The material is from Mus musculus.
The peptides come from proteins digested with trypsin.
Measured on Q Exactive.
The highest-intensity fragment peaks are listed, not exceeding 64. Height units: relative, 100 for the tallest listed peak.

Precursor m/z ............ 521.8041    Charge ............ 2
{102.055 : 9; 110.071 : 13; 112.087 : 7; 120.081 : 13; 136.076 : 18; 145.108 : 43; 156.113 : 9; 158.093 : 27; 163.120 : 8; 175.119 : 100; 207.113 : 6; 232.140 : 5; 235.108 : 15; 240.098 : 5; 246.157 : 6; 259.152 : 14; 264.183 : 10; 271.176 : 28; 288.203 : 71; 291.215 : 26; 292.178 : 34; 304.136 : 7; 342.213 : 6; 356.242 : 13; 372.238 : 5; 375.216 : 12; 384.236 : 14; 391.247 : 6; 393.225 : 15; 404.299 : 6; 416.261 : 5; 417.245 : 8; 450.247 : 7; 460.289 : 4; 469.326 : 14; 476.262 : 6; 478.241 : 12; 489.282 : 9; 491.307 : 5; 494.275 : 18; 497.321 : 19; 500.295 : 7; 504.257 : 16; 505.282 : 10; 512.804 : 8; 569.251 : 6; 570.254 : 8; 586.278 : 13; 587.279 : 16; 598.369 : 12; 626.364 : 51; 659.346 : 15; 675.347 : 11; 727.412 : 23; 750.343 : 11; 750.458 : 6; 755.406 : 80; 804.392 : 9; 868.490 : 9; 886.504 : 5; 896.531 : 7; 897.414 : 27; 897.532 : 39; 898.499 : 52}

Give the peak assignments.
102.06 imm(E); 112.09 imm(R-NH3); 158.09 y1-NH3; 175.12 y1; 271.18 y2-NH3; 288.20 y2; 356.24 a3; 384.24 b3; 417.25 y3; 469.33 a4; 497.32 b4; 512.80 p-H2O++; 598.37 a5; 626.36 b5; 727.41 a6; 755.41 b6; 868.49 b7; 886.50 y7

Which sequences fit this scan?
RVQLEELR
Confidence in the match: confident
Could also be: n/a

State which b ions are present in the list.
b3, b4, b5, b6 and b7.